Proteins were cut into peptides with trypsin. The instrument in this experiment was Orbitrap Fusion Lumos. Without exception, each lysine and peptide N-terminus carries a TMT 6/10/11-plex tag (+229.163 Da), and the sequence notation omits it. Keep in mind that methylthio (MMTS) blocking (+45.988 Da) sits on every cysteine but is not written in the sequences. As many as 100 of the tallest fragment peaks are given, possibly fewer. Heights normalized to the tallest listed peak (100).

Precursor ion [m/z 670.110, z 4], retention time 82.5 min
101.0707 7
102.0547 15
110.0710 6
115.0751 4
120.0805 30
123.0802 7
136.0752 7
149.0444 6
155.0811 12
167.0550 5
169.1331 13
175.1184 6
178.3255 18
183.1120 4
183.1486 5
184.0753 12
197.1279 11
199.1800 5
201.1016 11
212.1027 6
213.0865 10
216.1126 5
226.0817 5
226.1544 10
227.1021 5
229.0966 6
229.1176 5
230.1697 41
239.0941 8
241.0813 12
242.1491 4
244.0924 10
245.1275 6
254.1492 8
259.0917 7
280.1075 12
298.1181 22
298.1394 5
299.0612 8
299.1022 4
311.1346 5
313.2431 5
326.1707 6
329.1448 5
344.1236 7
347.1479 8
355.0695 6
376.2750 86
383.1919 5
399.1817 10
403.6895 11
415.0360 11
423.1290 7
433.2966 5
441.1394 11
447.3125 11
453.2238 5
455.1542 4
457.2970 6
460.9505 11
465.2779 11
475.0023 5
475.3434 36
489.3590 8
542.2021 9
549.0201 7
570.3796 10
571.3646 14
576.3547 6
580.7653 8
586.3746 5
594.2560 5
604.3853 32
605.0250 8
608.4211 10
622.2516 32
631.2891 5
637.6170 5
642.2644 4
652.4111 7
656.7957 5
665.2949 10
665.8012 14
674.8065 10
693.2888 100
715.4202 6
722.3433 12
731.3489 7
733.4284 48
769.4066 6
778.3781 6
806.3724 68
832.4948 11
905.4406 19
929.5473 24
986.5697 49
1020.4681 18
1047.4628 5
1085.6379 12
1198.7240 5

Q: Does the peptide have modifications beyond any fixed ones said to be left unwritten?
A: No, nothing to report.

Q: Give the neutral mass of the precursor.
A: Take the m/z, subtract 1.00728, multiply what remains by 4, and you get 2676.411 Da.

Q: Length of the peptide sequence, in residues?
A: It contains 22 residues.

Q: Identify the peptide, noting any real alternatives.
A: GGCEAIVDTGTSLLVGPVEEVK
Probability: 0.99

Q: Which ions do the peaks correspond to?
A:
- immonium E, 102.0547
- internal GP, 155.0811
- internal PV-CO, 169.1331
- internal PV, 197.1279
- internal VE, 229.1176
- whole tag, 230.1697
- internal EE-H2O, 241.0813
- internal VGP, 254.1492
- internal EE, 259.0917
- internal PVE, 326.1707
- y1, 376.2750
- internal GPVE, 383.1919
- y6^2, 465.2779
- y2, 475.3434
- y3-H2O, 586.3746
- a4, 594.2560
- y3, 604.3853
- b4, 622.2516
- a5, 665.2949
- b5, 693.2888
- y4-H2O, 715.4202
- y4, 733.4284
- a6, 778.3781
- b6, 806.3724
- y5, 832.4948
- b7, 905.4406
- y6, 929.5473
- y7, 986.5697
- b8, 1020.4681
- y8, 1085.6379
- y9, 1198.7240

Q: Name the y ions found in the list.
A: y1, y2, y3, y4, y5, y6, y7, y8 and y9.